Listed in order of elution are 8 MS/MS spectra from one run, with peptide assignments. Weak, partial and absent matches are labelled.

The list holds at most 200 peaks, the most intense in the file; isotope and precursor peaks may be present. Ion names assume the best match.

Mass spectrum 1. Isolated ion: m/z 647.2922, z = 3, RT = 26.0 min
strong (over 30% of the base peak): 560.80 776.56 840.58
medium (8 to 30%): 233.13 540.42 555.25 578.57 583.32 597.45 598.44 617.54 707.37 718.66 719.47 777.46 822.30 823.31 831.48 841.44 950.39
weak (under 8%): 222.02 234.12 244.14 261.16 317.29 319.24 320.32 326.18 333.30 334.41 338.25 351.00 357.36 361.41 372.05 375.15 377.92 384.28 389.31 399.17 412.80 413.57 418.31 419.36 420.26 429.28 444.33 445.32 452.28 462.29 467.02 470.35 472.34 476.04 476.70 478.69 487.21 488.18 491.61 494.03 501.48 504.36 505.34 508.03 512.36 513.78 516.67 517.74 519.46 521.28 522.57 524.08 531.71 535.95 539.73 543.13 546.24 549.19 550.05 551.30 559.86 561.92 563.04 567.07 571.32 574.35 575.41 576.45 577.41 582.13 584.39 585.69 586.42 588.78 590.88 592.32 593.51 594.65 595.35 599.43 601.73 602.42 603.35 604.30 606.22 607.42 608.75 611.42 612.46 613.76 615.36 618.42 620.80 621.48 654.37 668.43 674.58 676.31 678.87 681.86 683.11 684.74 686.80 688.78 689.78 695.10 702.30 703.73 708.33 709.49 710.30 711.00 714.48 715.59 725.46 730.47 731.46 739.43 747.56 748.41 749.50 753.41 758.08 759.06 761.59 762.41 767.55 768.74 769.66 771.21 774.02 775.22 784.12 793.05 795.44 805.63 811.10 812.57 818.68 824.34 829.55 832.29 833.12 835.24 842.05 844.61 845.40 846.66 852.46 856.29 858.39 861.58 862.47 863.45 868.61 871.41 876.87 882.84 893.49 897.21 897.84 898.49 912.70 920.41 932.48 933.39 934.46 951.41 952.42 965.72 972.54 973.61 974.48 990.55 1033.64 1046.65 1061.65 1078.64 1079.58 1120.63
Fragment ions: no assignments
Peptide candidates: unidentified

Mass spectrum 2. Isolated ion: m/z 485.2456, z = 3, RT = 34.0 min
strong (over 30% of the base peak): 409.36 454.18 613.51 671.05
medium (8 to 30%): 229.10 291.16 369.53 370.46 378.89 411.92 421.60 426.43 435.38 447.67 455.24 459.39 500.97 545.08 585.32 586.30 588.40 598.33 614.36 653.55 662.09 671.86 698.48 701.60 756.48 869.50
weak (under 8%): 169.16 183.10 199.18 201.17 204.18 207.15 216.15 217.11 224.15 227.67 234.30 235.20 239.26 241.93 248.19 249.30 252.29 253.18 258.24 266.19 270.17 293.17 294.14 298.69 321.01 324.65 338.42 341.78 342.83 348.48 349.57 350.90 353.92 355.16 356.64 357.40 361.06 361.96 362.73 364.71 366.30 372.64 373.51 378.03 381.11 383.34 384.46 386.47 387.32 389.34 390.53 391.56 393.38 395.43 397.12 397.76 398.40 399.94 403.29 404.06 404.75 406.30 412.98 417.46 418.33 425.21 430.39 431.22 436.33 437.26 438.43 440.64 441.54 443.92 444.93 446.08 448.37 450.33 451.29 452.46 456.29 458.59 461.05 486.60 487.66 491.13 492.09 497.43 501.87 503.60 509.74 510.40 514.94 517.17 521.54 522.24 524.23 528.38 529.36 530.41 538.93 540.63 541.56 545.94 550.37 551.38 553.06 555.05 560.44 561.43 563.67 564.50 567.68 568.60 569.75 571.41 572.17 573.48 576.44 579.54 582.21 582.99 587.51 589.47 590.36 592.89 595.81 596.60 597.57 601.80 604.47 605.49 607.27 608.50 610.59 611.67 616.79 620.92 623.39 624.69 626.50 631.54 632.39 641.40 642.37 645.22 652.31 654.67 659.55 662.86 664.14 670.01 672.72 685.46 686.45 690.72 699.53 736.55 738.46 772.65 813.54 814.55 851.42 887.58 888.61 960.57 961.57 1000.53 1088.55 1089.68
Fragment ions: no assignments
Peptide candidates: unidentified

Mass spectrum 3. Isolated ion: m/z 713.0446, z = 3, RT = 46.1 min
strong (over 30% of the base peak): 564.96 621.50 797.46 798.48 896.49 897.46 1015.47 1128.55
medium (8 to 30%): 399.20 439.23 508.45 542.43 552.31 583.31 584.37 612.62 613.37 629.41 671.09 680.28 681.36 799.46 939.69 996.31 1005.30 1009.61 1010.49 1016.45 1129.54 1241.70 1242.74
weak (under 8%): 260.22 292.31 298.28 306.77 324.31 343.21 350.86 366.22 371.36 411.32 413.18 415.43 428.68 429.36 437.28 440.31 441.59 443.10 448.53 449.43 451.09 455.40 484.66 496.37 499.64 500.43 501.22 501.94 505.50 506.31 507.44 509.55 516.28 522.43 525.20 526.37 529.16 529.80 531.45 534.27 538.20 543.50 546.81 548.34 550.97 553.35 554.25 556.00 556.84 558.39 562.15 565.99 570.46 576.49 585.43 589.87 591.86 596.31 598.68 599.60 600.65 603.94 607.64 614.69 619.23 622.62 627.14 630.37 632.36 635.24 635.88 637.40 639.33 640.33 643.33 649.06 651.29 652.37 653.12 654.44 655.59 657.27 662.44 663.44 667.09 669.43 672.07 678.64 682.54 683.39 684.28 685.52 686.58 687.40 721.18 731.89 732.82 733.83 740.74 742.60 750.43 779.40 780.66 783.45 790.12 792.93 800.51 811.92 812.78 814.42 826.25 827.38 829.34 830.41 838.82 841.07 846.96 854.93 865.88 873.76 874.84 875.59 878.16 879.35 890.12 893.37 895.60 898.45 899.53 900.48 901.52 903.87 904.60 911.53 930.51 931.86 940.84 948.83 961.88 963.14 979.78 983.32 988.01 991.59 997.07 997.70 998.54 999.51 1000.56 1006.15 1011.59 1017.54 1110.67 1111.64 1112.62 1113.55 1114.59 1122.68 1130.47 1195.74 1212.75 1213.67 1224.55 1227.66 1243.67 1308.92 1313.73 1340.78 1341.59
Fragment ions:
y2 +IK: 260.22
y4 +HE: 526.37
y5 +G: 583.31
y7 +VN[Deamidated]: 797.46
y7++: 399.20
y8 +V: 896.49
y9 +I: 1009.61
y10 +I: 1122.68
y19++: 1005.30
b5: 516.28
b6 +L: 629.41
b8 +AE: 829.34
b9 +A: 900.48
b10 +D: 1015.47
b10++: 508.45
b11 +I: 1128.55
b11++: 564.96
b12 +I: 1241.70
b12++: 621.50
b13 +V: 1340.78
b13++: 671.09
b18++: 939.69
y6-H2O: 680.28
y6-NH3: 681.36
y9-H2O: 991.59
b19++ or y19-H2O++: 996.31
b6 M+1: 630.37
y6-NH3 M+1: 682.54
y7 M+1: 798.48
b8 M+1: 830.41
y8 M+1: 897.46
y9 M+1: 1010.49
b10 M+1: 1016.45
b11 M+1: 1129.54
b12 M+1: 1242.74
b13 M+1: 1341.59
Peptide candidates:
1. KSDANLAEADIIVVN[Deamidated]GHEIK (98%)
Matched intensity: 56%
Protein match: Glyceraldehyde-3-phosphate dehydrogenase (gapC, Q43311)

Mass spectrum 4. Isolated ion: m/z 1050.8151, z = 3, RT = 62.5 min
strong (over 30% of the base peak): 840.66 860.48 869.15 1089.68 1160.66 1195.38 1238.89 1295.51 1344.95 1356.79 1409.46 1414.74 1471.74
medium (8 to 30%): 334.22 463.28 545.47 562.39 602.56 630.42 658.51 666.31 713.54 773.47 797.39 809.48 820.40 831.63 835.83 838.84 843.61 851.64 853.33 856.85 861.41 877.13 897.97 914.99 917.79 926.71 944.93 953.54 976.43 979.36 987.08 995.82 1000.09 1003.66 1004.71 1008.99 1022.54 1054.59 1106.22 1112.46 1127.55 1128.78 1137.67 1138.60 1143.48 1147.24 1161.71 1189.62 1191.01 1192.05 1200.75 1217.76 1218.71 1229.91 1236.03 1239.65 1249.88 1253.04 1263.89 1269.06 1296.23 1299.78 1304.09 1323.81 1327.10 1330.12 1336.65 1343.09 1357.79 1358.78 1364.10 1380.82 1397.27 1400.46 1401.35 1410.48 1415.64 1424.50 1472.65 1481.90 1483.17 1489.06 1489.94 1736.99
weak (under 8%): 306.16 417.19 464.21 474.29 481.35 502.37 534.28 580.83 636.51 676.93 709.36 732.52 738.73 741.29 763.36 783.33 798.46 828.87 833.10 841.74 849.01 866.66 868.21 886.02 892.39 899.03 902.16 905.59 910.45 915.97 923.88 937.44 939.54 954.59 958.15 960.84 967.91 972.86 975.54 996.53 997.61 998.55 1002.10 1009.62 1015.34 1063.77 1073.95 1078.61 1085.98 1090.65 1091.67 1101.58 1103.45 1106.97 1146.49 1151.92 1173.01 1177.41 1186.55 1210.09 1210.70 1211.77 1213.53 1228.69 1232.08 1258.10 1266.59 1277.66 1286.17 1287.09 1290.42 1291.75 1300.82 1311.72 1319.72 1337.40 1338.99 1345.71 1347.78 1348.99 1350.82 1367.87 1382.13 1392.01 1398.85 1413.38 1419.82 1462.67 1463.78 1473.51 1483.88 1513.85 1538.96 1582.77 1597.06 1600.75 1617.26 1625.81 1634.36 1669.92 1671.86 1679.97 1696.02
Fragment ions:
y3 +LER: 417.19
y4 +Q: 545.47
y5 +L: 658.51
y6 +D: 773.47
y7 +S: 860.48
y9 +GD[Carbamidomethyl]: 1089.68
y10 +Q: 1217.76
y11 +Y: 1380.82
y12 +T: 1481.90
y15 +PTG: 1736.99
y15++: 869.15
y16++ +D: 926.71
y17++ +V: 976.43
y18++ +G: 1004.71
y21++ +DEH: 1195.38
y22++ +S: 1238.89
y23++ +I: 1295.51
y24++ +V: 1344.95
y25++ +E: 1409.46
b2 +FW: 334.22
b3 +E: 463.28
b4 +V: 562.39
b9: 1143.48
b11 +GV: 1299.78
b12 +D: 1414.74
b15 +PTG: 1669.92
b15++: 835.83
b21++: 1189.62
b25++: 1424.50
b26++ +E: 1489.06
y14++ or y22-H2O+++: 820.40
y7 M+1: 861.41
y9 M+1: 1090.65
y10 M+1: 1218.71
b11 M+1: 1300.82
b12 M+1: 1415.64
Peptide candidates:
1. FWEVISDEHGVDPTGTYQGD[Carbamidomethyl]SDLQLER (60%)
2. FWEVISDEH[Carbamidomethyl]GVDPTGTYQGDSDLQLER (5%)

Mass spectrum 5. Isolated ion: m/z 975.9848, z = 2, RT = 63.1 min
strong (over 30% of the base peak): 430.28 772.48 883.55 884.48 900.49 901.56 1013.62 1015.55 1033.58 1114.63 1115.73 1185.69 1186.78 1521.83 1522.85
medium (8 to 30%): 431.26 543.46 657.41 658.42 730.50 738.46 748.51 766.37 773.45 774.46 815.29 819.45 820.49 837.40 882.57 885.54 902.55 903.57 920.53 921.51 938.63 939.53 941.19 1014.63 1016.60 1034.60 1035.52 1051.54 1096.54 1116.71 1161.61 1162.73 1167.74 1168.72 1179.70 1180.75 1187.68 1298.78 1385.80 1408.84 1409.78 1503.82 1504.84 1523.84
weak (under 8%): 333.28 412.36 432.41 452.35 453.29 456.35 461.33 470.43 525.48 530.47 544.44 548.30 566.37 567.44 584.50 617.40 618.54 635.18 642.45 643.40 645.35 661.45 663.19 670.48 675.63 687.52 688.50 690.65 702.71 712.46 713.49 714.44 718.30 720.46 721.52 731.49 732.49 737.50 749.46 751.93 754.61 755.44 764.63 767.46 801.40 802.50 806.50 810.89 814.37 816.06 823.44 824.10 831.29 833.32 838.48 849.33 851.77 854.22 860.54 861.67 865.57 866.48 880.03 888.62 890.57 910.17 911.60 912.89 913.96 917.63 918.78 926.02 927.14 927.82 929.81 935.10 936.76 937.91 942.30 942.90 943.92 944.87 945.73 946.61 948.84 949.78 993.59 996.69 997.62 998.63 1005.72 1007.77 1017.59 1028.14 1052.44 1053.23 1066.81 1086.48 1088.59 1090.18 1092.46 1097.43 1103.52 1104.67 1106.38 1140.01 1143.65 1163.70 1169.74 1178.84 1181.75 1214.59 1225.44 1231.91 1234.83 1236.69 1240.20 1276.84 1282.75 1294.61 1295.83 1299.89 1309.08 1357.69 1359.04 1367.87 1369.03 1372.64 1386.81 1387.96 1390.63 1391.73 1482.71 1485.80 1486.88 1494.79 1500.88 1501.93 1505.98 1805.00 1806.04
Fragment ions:
y3 +GEK: 333.28
y4 +P: 430.28
y5 +L: 543.46
y6 +N: 657.41
y7 +N[Deamidated]: 772.48
y8 +Q: 900.49
y9 +L: 1013.62
y10 +T: 1114.63
y11 +A: 1185.69
y12 +L: 1298.78
y13 +S: 1385.80
y14 +D: 1500.88
b5: 566.37
b7 +SL: 766.37
b8 +A: 837.40
b9 +T: 938.63
b10 +L: 1051.54
b11 +Q: 1179.70
b12 +N[Deamidated]: 1294.61
b13 +N: 1408.84
b14 +L: 1521.83
b17 +PGE: 1805.00
y8-H2O: 882.57
y10-H2O: 1096.54
y11-H2O: 1167.74
b5-H2O: 548.30
b7-H2O: 748.51
b8-H2O: 819.45
b9-H2O: 920.53
b10-H2O: 1033.58
b11-H2O: 1161.61
b14-H2O: 1503.82
a7: 738.46
y4 M+1: 431.26
y5 M+1: 544.44
b7-H2O M+1: 749.46
b7 M+1: 767.46
y7 M+1: 773.45
b8-H2O M+1: 820.49
b8 M+1: 838.48
y8 M+1: 901.56
b9-H2O M+1: 921.51
b9 M+1: 939.53
y9 M+1: 1014.63
b10-H2O M+1: 1034.60
b10 M+1: 1052.44
y10-H2O M+1: 1097.43
y10 M+1: 1115.73
b11-H2O M+1: 1162.73
y11-H2O M+1: 1168.72
b11 M+1: 1180.75
y11 M+1: 1186.78
y12 M+1: 1299.89
y13 M+1: 1386.81
b13 M+1: 1409.78
y14 M+1: 1501.93
b14-H2O M+1: 1504.84
b14 M+1: 1522.85
Peptide candidates:
1. SSIYDSLATLQN[Deamidated]NLPGEK (75%)
2. SSIYDSLATLQNN[Deamidated]LPGEK (25%)
Protein match: Glyceraldehyde-3-phosphate dehydrogenase (gapC, Q43311)

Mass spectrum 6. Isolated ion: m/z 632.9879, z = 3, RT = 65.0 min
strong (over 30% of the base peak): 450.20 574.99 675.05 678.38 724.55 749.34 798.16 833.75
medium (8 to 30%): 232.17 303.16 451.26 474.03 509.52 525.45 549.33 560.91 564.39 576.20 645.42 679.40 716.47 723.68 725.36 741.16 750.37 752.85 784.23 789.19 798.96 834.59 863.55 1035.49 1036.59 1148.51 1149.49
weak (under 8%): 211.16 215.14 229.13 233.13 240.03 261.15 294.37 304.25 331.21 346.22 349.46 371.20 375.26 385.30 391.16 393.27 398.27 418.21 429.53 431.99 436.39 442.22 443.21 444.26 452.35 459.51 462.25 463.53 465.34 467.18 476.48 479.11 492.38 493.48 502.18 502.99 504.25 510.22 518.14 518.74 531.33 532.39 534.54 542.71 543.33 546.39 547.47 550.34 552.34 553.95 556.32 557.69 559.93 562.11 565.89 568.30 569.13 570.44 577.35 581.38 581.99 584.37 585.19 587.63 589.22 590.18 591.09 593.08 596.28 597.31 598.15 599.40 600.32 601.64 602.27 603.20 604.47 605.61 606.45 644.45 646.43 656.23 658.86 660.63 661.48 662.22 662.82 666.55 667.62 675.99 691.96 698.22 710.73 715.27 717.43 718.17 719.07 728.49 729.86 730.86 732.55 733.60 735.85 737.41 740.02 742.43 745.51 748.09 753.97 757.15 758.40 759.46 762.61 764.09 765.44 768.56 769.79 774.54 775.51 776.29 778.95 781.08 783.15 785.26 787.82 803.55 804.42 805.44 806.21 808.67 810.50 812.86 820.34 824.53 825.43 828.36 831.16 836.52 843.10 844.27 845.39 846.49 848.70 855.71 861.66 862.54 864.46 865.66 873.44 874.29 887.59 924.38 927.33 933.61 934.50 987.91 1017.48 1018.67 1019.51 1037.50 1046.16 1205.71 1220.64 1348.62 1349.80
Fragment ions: no assignments
Peptide candidates: unassigned

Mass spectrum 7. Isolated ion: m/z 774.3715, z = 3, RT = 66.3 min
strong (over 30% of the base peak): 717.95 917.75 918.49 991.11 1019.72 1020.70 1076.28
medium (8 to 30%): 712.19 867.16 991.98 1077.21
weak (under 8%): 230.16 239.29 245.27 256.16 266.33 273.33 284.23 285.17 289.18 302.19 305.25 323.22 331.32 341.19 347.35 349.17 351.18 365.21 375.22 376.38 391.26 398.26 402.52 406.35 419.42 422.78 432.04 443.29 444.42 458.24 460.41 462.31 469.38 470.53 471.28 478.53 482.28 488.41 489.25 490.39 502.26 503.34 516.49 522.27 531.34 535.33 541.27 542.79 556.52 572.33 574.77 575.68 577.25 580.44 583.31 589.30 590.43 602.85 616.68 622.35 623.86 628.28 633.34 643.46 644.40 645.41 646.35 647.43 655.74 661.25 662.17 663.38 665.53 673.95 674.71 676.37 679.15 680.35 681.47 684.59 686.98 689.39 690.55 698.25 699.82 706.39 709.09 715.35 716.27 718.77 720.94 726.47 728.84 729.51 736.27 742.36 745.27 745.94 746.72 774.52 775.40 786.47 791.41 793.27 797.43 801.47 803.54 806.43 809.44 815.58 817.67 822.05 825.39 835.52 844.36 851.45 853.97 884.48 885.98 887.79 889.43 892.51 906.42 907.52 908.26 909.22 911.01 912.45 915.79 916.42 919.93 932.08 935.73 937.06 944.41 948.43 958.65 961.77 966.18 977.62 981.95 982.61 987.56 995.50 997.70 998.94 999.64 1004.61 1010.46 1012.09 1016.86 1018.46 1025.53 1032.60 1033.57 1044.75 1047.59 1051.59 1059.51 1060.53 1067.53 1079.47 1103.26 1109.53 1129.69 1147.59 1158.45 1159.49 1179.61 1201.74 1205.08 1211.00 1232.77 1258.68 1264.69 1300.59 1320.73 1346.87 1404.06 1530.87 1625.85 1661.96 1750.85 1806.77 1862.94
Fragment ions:
y6++: 422.78
y9 +STD: 1147.59
y10++ +V: 623.86
y12++ +EL: 745.27
y13++ +E: 809.44
y14++ +D: 867.16
y15++ +T: 917.75
y16++ +F: 991.11
y16+++: 661.25
y17++ +G: 1019.72
y18++ +L: 1076.28
y18+++: 717.95
b18++: 1016.86
y16-H2O++: 981.95
y17-H2O++: 1010.46
Peptide candidates:
1. GILGFTDEELVSTDFVHD[Carbamidomethyl]NR (35%)
2. GILGFTDEELVSTDFVH[Carbamidomethyl]DNR (35%)

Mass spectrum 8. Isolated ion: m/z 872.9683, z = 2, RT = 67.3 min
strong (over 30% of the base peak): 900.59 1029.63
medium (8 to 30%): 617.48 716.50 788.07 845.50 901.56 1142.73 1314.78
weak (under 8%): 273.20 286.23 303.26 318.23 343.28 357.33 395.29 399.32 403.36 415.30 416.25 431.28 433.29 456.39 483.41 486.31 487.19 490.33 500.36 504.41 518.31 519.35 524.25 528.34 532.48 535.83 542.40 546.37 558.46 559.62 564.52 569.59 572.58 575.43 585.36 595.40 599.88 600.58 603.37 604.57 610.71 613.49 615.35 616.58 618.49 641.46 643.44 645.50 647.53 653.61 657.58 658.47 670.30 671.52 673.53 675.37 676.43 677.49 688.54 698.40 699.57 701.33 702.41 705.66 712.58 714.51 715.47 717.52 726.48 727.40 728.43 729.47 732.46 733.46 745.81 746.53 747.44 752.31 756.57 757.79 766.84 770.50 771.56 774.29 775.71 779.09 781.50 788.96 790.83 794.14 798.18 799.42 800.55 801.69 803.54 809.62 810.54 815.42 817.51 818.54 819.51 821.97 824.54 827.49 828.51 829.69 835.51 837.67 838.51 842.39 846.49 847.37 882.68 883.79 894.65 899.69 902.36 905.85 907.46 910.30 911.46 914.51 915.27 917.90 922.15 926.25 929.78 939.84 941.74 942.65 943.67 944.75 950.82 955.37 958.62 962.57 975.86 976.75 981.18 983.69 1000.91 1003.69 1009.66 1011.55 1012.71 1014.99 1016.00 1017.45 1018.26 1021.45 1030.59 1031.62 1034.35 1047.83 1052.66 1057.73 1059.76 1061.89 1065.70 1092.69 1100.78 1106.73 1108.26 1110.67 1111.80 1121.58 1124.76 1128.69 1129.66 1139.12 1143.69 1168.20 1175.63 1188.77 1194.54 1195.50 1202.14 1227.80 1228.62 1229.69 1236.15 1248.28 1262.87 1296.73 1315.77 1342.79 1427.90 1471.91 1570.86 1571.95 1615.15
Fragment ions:
y4: 518.31
y5 +V: 617.48
y7 +SV: 803.54
y8 +P: 900.59
y9 +E: 1029.63
y10 +L: 1142.73
y11 +D[Carbamidomethyl]: 1314.78
y12 +L: 1427.90
y12++: 714.51
y13++ +F: 788.07
b5: 603.37
b7 +LE: 845.50
b10 +PSV: 1128.69
b11 +V: 1227.80
b14 +DEV: 1570.86
b7-H2O: 827.49
b10-H2O: 1110.67
a6: 688.54
a7: 817.51
y6 or b6: 716.50
y4 M+1: 519.35
b5 M+1: 604.57
y5 M+1: 618.49
b7-H2O M+1: 828.51
b7 M+1: 846.49
y8 M+1: 901.56
y9 M+1: 1030.59
b10-H2O M+1: 1111.80
b10 M+1: 1129.66
y10 M+1: 1143.69
b11 M+1: 1228.62
y11 M+1: 1315.77
b14 M+1: 1571.95
Peptide candidates:
1. AVFLD[Carbamidomethyl]LEPSVVDEVR (90%)
Matched intensity: 68%

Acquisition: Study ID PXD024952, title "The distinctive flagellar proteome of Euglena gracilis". Taxon: Euglena gracilis. Proteomic study of the flagella and pellicle of the photosynthetic protist Euglena gracilis. Isolated flagellar and pellicle fractions were each compared with whole cell lysate, three replicates each, to find proteins enriched in each fraction. The sample: strain: Z1; medium: Hutner's medium; material: flagellar fraction. enzyme=trypsin. Which instrument and fragmentation? LTQ Orbitrap Velos and CID. Fragment masses are of low resolution, good to about 0.5 m/z.